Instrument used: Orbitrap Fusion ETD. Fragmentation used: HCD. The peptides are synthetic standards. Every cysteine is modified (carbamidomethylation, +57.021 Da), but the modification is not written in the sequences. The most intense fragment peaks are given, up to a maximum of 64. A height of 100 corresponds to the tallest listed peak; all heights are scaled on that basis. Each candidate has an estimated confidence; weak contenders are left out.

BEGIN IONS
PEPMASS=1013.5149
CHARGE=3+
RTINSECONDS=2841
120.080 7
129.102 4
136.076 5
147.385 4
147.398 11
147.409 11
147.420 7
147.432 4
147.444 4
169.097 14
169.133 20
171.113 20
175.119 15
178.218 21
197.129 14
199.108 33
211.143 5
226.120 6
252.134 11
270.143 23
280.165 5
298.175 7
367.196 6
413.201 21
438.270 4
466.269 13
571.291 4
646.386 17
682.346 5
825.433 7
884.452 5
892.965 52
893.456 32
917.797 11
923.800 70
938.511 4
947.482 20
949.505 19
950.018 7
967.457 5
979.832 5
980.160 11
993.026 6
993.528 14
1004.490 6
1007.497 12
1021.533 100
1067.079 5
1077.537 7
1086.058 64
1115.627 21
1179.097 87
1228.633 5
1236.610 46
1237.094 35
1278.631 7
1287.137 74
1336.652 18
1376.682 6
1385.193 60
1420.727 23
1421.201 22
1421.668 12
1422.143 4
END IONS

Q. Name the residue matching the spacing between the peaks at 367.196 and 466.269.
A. The interval measures 99.073 and matches valine (V), residue mass 99.068.

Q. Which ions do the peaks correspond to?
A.
175.12: y1
646.39: y6
1077.54: y9
892.97: y15 2+
949.51: y16 2+
993.03: y17 2+
1021.53: y18 2+
1086.06: y19 2+
1179.10: y20 2+
1236.61: y21 2+
1287.14: y22 2+
1336.65: y23 2+
1385.19: y24 2+
923.80: y24 3+
1420.73: y25 2+
947.48: y25 3+
979.83: y26 3+
199.11: b2
270.14: b3
367.20: b4
466.27: b5
682.35: b7
884.45: y15-NH3 2+
1278.63: y22-NH3 2+
1376.68: y24-NH3 2+
252.13: b3-H2O
171.11: a2
438.27: a5
1007.50: p-H2O 3+
169.10: internal-PA
169.13: internal-PV-CO
197.13: internal-PV
211.14: internal-LP
280.17: internal-PVT-H2O
298.18: internal-PVT
413.20: internal-PVTD
120.08: immonium F
893.46: y15 2+ isotope
950.02: y16 2+ isotope
980.16: y26 3+ isotope
993.53: y17 2+ isotope
1237.09: y21 2+ isotope

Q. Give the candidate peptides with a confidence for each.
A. TPAPVTDWEGSLPLVFNHCRDASLISR 0.99